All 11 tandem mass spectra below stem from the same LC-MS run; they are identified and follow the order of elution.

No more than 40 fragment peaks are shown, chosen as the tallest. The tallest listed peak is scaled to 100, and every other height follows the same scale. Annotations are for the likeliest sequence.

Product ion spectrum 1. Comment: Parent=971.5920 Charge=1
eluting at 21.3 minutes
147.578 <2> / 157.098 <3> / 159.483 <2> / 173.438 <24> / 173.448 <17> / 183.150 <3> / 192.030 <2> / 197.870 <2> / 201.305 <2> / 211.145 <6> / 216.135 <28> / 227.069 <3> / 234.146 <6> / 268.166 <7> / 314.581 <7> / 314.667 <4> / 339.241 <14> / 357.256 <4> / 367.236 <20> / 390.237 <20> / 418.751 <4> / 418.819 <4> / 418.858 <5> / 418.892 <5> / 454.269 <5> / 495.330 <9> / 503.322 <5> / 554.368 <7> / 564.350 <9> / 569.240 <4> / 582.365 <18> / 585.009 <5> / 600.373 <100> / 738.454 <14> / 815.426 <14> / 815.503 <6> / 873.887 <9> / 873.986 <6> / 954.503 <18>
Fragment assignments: y_2 = 234.146, y_4 = 390.237, y_5 = 503.322, y_6 = 600.373, y_8 = 815.503, b_2 = 157.098, b_6 = 582.365, b_8 = 738.454, b_6-18 = 564.350, a_3 = 216.135, a_6 = 554.368, int(PI-28) = 183.150, int(PI) = 211.145, int(PIG) = 268.166, int(KPI) = 339.241, int(PIGV) = 367.236, int(PIGVS) = 454.269
Matches:
#1 GVSKPIGVSK 99%

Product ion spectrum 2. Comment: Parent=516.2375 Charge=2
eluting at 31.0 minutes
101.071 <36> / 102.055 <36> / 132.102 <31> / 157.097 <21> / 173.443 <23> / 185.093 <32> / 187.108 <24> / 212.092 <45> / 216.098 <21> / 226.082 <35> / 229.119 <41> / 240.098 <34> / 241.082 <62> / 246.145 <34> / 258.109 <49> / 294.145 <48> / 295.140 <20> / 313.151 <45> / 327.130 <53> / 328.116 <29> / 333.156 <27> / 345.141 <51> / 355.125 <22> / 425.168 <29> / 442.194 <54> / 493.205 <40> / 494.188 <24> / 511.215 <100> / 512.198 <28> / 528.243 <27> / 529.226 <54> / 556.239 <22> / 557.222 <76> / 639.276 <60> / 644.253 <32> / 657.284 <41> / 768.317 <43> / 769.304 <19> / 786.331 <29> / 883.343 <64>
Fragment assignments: y_1 = 132.102, y_2 = 246.145, b_2 = 258.109, b_3 = 345.141, b_4 = 442.194, b_5 = 529.226, b_6 = 657.284, b_7 = 786.331, y_2-17 = 229.119, b_2-18 = 240.098, b_2-17 = 241.082, b_3-18 = 327.130, b_3-17 = 328.116, b_4-17 = 425.168, b_5-18 = 511.215, b_5-17 = 512.198, b_6-18 = 639.276, b_7-18 = 768.317, b_7-17 = 769.304, b_8-17 = 883.343, a_1 = 101.071, int(SP-28) = 157.097, int(SP) = 185.093, int(SQ) = 216.098, int(PSQ-18) = 295.140, int(PSQ) = 313.151, int(PSQEN) = 556.239, Imm-E = 102.055
Matches:
#1 QESPSQENI 99%

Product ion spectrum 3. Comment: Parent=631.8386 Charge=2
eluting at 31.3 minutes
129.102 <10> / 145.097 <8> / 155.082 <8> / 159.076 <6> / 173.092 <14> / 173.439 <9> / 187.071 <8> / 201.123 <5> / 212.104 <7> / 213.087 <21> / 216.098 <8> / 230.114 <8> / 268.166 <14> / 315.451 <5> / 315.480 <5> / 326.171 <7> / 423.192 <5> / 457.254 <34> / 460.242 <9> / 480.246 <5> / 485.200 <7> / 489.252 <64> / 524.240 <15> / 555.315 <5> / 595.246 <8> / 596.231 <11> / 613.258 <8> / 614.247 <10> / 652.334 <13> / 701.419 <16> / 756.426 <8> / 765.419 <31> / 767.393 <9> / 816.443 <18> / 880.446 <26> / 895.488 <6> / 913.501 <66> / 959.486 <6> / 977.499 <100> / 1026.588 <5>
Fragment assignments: y_3 = 423.192, y_4 = 524.240, y_5 = 652.334, y_6 = 765.419, y_7 = 880.446, y_8 = 977.499, y_8(2+) = 489.252, b_2 = 173.092, y_1-18 = 129.102, y_4-64 = 460.242, y_6-64 = 701.419, y_7-64 = 816.443, y_8-64 = 913.501, y_8-18 = 959.486, y_8-64(2+) = 457.254, y_9-64 = 1026.588, b_2-18 = 155.082, b_3-18 = 268.166, b_5-18 = 480.246, a_2 = 145.097, int(PD) = 213.087, int(LPD) = 326.171, int(PDLKT) = 555.315
Matches:
#1 ATLPDLKTM(ox)EK 99%

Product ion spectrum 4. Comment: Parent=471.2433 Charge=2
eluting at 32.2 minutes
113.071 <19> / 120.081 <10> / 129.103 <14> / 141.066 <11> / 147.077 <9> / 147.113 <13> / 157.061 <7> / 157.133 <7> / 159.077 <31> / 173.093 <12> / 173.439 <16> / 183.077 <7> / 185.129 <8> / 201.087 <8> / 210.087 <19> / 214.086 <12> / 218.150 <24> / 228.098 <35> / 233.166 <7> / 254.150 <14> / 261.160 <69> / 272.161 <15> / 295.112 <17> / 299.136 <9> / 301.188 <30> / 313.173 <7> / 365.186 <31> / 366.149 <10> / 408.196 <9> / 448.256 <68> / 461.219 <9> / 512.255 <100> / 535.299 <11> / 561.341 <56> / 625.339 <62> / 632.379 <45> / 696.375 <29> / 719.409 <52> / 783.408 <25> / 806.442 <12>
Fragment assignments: y_1 = 147.113, y_2 = 218.150, y_3 = 365.186, y_4 = 512.255, y_5 = 625.339, y_5(2+) = 313.173, y_6 = 696.375, y_7 = 783.408, b_2 = 159.077, y_1-18 = 129.103, y_3-64 = 301.188, y_4-64 = 448.256, y_5-64 = 561.341, y_6-64 = 632.379, y_7-64 = 719.409, y_8-64 = 806.442, b_2-18 = 141.066, b_3-18 = 228.098, b_4-18 = 299.136, int(AL-28) = 157.133, int(AL) = 185.129, int(LF-28) = 233.166, int(SAL-18) = 254.150, int(LF) = 261.160, int(SAL) = 272.161, int(FM(ox)) = 295.112, int(FM(ox)A) = 366.149, int(LFM(ox)) = 408.196, Imm-F = 120.081
Matches:
#1 ASSALFM(ox)AK 99%

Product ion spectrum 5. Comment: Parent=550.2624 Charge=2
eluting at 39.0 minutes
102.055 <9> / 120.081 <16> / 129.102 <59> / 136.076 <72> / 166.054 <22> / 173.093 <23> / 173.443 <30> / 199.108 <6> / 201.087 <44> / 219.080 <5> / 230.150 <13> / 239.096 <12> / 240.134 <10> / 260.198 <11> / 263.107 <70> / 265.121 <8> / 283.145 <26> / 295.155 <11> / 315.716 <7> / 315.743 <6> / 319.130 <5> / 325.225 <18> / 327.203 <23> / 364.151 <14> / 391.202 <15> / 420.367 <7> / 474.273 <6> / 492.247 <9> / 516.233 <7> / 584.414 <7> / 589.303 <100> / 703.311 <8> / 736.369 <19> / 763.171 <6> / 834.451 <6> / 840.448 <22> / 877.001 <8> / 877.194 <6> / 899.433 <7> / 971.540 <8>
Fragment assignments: y_1 = 166.054, y_2 = 263.107, y_3 = 391.202, y_4 = 492.247, y_5 = 589.303, y_5(2+) = 295.155, y_6 = 736.369, y_7 = 899.433, b_2 = 201.087, b_3 = 364.151, y_2-64 = 199.108, y_3-64 = 327.203, a_2 = 173.093, int(TK) = 230.150, int(FPTK) = 474.273, Imm-E = 102.055, Imm-F = 120.081, Imm-Y = 136.076
Matches:
#1 AEYFPTKPM(ox) 99%

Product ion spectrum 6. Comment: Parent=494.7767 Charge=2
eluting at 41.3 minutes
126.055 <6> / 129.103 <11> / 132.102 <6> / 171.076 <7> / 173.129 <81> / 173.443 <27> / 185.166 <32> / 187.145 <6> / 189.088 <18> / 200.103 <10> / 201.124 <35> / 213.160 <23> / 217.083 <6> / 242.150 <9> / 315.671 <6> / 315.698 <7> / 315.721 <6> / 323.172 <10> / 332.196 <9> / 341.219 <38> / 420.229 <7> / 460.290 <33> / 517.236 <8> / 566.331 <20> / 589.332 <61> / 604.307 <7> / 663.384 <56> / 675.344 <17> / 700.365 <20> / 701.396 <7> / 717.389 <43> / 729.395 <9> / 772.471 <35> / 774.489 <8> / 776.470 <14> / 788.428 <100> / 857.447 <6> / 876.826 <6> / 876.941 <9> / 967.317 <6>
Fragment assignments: y_1 = 132.102, y_4 = 460.290, y_5 = 589.332, y_6 = 717.389, y_7 = 788.428, b_2 = 201.124, b_8 = 857.447, y_6-17 = 700.365, a_2 = 173.129, int(AQ) = 200.103
Matches:
#1 SLAQEATRL 99%

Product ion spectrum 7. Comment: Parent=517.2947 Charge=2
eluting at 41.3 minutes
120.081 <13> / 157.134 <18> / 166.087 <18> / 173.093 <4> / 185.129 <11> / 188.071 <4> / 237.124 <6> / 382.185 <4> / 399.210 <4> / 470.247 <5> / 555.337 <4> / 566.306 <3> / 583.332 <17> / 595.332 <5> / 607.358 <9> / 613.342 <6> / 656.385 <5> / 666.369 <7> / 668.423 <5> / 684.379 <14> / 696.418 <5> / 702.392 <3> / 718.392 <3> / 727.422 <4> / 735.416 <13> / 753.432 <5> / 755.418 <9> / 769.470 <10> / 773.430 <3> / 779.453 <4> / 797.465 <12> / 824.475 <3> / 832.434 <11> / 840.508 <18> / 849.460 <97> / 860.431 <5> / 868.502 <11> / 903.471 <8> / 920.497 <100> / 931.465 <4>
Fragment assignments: y_1 = 166.087, y_2 = 237.124, y_5 = 607.358, y_6 = 735.416, y_7 = 849.460, y_8 = 920.497, b_2 = 185.129, b_5 = 583.332, b_6 = 696.418, b_7 = 797.465, b_8 = 868.502, y_6-17 = 718.392, y_7-17 = 832.434, y_8-17 = 903.471, b_5-17 = 566.306, b_7-18 = 779.453, a_2 = 157.134, a_5 = 555.337, a_6 = 668.423, a_7 = 769.470, a_8 = 840.508, int(TA) = 173.093, int(NQR) = 399.210, int(ANQR) = 470.247, Imm-F = 120.081
Matches:
#1 IANQRITAF 99%

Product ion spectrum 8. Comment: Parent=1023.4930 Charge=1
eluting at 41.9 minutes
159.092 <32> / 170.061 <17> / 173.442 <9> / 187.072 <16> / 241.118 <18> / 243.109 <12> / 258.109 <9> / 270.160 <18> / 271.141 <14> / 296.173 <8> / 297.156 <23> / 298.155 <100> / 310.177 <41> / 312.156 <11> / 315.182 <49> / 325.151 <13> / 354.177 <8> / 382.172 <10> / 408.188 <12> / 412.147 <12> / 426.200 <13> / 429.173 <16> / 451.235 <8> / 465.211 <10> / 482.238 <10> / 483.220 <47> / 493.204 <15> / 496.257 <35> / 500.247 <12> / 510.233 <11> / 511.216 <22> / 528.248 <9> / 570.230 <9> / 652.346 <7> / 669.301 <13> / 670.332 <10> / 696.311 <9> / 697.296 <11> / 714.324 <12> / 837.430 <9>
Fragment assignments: y_2 = 310.177, y_3 = 496.257, y_5 = 652.346, y_7 = 837.430, b_2 = 187.072, b_3 = 258.109, b_5 = 429.173, b_7 = 714.324, b_5-17 = 412.147, b_6-18 = 510.233, b_6-17 = 511.216, b_7-18 = 696.311, b_7-17 = 697.296, int(ANG) = 243.109, int(NGV) = 271.141, Imm-W = 159.092
Matches:
#1 GEANGVWKY 99%

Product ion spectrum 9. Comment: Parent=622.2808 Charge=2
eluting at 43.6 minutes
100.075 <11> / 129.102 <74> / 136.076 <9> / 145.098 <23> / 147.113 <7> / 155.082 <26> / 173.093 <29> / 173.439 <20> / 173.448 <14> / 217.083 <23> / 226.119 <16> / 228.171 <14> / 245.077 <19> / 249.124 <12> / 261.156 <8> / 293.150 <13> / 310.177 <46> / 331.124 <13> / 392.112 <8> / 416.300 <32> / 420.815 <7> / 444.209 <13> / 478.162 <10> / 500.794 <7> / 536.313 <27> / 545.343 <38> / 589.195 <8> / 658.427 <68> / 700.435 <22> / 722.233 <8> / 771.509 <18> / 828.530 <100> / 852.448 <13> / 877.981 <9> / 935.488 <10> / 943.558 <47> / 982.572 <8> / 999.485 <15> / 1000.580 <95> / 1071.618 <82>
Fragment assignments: y_2 = 310.177, y_7 = 852.448, y_8 = 999.485, b_2 = 245.077, b_3 = 392.112, b_6 = 722.233, y_2-17 = 293.150, y_8-64 = 935.488, b_5-18 = 589.195, a_2 = 217.083, Imm-Y = 136.076
Matches:
#1 DEM(ox)SQDIVKY 90%
Further peaks fit a co-eluting peptide: ATAGDGLIELRK (2+, m/z 622.36): y_1 = 147.113, b_2 = 173.093, y_3 = 416.300, y_4 = 545.343, y_5 = 658.427, y_6 = 771.509, y_7 = 828.530, y_8 = 943.558, y_9 = 1000.580, y_10 = 1071.618

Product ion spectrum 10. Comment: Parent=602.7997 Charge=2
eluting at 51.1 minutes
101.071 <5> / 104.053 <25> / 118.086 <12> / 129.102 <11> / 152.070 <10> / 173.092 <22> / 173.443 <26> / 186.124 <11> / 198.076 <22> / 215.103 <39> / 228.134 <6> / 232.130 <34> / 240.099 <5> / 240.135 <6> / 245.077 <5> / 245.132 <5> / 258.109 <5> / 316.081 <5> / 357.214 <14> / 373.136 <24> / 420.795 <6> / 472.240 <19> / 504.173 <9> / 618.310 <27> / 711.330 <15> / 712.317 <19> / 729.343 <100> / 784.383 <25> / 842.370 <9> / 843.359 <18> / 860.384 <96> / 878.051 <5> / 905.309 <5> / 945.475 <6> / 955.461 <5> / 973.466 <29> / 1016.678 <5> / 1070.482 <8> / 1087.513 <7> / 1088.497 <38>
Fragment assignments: y_1 = 118.086, y_2 = 232.130, b_3 = 357.214, b_4 = 472.240, b_6 = 729.343, b_7 = 860.384, b_8 = 973.466, b_9 = 1087.513, y_2-17 = 215.103, b_2-18 = 240.135, b_6-18 = 711.330, b_6-17 = 712.317, b_7-18 = 842.370, b_7-17 = 843.359, b_8-18 = 955.461, b_9-17 = 1070.482, a_8 = 945.475, int(LN) = 228.134, int(EQ-18) = 240.099, int(DE) = 245.077, int(ML) = 245.132, int(EQ) = 258.109, int(DEQ) = 373.136, int(DEQM) = 504.173, Imm-Q = 101.071, Imm-M = 104.053
Matches:
#1 KEVDEQMLNV 99%

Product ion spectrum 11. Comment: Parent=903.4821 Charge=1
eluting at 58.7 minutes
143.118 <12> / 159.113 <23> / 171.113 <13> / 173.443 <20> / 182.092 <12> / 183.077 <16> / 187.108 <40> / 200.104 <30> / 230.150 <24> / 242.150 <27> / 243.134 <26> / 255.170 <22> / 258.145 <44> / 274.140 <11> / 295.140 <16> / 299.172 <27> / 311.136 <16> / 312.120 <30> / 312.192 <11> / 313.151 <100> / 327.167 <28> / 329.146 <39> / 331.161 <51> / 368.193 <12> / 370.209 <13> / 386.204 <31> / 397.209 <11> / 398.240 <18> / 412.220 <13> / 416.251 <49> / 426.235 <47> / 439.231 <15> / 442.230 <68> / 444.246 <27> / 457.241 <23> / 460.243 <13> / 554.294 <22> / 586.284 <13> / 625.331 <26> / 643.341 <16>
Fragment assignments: y_4 = 460.243, b_2 = 187.108, b_3 = 274.140, b_4 = 331.161, b_5 = 444.246, b_7 = 643.341, y_2-18 = 243.134, y_4-18 = 442.230, b_4-18 = 313.151, b_5-18 = 426.235, b_6-18 = 554.294, b_7-18 = 625.331, a_2 = 159.113, a_5 = 416.251, int(GI-28) = 143.118, int(GI) = 171.113, int(QA) = 200.104, int(IQ) = 242.150, int(SGI) = 258.145, int(GIQ) = 299.172, int(QAE-18) = 311.136, int(QAE) = 329.146, int(GIQA) = 370.209, int(SGIQ) = 386.204
Matches:
#1 SVSGIQAEL 99%

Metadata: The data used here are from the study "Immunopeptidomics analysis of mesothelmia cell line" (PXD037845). Organism of origin: Homo sapiens. Protease digestion: not performed. Data were collected on Orbitrap Fusion.